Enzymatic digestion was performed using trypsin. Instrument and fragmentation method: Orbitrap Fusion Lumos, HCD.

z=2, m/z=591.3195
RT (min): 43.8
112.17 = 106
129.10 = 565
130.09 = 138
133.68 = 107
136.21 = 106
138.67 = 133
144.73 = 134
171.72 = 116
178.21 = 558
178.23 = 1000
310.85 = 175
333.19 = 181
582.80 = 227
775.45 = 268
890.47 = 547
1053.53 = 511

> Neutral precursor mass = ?
Neutral mass: 1180.624 Da; formula: (m/z − 1.00728) × 2.

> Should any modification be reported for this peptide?
Yes, list a diglycine remnant of ubiquitin on K6.

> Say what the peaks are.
{"y1-H2O": 129.10, "y1-NH3": 130.09, "y2": 333.19, "prec-NH3++": 582.80, "y5": 775.45, "y6": 890.47, "y7": 1053.53}

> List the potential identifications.
KYDLSK[+114.0429]WK - very high, 99%

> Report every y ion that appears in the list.
y2, y5, y6 and y7.

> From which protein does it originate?
Unconventional myosin-VI (MYO6, Q9UM54), residues 1083 to 1090.

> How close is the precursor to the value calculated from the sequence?
The calculated m/z is 591.3193, so the error is +0.3 ppm.

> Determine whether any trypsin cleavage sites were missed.
Total missed: 1 (after K1).